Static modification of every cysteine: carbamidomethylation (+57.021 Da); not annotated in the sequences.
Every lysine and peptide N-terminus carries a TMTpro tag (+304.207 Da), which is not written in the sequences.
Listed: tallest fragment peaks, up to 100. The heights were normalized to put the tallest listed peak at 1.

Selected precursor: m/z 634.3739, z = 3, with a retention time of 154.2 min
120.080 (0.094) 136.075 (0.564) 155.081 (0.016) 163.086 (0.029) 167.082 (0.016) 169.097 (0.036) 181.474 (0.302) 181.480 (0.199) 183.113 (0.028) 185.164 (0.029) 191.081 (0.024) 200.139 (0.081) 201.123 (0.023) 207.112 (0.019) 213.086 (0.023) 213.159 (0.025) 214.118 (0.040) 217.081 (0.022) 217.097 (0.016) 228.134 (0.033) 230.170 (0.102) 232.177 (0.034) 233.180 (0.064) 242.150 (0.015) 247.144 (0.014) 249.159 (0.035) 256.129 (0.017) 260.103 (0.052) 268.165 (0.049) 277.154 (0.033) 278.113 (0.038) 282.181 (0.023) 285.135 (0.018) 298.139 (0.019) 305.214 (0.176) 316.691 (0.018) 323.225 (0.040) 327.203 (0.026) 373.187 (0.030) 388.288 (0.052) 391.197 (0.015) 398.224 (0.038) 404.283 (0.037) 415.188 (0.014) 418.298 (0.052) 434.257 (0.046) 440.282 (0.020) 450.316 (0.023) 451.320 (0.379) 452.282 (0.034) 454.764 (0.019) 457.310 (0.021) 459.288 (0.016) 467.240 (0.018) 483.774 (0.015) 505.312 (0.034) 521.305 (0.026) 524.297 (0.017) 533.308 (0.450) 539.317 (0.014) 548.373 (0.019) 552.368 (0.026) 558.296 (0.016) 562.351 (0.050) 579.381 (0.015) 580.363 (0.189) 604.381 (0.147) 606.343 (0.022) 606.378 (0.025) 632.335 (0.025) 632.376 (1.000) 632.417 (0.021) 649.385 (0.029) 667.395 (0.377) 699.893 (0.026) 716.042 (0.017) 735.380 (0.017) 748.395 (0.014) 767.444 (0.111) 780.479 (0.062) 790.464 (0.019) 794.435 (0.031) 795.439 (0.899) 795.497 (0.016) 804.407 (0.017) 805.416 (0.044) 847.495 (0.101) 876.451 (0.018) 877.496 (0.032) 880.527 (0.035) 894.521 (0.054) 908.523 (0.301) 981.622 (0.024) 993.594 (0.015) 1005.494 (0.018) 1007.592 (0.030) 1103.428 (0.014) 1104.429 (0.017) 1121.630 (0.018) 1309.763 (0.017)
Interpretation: PMVYLVNLSEK
Probability: 99%
Molecular formula: C75[13C]14H147N15[15N]4O23S
Cleavages seen: 9 of 10
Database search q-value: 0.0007
Measured neutral mass: 1900.100 Da
Order not fixed by the main ion series: P1-M2
Annotated peaks: imm. Y (136.075); internal LS-18 (183.113); internal LV-28 (185.164); internal NL-28 (200.139); internal LS (201.123); internal LV (213.159); internal VN (214.118); internal SE (217.081); internal NL (228.134); internal YL-28 (249.159); internal YL (277.154); intact tag (305.214); internal LVN (327.203); y1 (451.320); a2 (505.312); b2 (533.308); y2-18 (562.351); y2 (580.363); a3 (604.381); b3 (632.376); y3-18 (649.385); y3 (667.395); a4 (767.444); y4 (780.479); b4 (795.439); y5-17 (877.496); a5 (880.527); y5 (894.521); b5 (908.523); y6 (993.594); b6 (1007.592); b7 (1121.630)

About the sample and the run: Organisms in this study: Homo sapiens and Mus musculus. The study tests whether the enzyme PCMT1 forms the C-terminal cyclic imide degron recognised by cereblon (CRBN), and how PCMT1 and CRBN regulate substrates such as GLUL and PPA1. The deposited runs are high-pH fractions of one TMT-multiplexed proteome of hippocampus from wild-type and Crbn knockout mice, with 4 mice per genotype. Sample conditions: run type: fraction series; material: hippocampus; tmt channels: wild type and Crbn knockout mice (4 each); fraction: 10. The digesting enzyme was trypsin. Acquired on Orbitrap Eclipse with HCD.